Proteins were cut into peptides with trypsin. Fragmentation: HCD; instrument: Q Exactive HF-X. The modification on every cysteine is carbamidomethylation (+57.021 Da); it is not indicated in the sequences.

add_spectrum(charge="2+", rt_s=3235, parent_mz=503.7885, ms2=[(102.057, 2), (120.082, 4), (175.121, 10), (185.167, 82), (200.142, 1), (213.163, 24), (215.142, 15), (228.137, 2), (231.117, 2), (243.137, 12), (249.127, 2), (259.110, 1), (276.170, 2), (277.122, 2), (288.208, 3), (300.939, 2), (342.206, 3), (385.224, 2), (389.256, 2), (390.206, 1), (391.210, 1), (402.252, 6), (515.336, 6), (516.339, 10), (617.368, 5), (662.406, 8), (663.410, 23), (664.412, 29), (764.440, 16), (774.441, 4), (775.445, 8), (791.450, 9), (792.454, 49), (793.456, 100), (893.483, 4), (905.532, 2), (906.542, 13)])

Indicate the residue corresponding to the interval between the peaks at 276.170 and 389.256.
gap=113.086; residue=leucine or isoleucine (L/I); residue mass=113.084

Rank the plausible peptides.
LEFDLITR 0.99

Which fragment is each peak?
y1+ at 175.12; y2+ at 276.17; y3+ at 389.26; y5+ at 617.37; y6+ at 764.44; y7+ at 893.48; b2+ at 243.14; b3+ at 390.21; a2+ at 215.14; immonium E at 102.06; immonium F at 120.08

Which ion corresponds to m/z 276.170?
m/z 276.170 represents y2+, namely the last 2 residues (TR), charge 1+.